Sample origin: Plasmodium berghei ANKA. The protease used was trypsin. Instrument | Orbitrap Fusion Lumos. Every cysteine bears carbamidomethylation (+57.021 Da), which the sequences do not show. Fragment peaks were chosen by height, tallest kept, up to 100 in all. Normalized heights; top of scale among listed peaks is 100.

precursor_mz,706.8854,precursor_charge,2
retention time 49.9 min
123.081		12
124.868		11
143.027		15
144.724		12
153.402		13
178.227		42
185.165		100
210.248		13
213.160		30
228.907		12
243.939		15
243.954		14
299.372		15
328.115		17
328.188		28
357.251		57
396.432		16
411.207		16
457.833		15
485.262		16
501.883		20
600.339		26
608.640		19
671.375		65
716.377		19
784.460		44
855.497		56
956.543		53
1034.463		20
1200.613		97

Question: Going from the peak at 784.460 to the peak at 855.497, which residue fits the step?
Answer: It works out to 71.037, which fits alanine (A) (residue mass 71.037).

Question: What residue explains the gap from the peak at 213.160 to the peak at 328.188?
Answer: A gap of 115.028 fits aspartate (D), residue mass 115.027.

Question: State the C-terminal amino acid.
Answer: Lysine (K).

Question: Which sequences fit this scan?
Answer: LVDETAIANEPIK
ID confidence: 99%

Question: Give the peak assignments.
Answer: 357.25 y3, 600.34 y5, 671.38 y6, 784.46 y7, 855.50 y8, 956.54 y9, 1200.61 y11, 213.16 b2, 328.19 b3, 185.17 a2

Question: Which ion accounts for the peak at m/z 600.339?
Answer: mz=600.339; ion=y5; description=the last 5 residues (NEPIK), charge 1+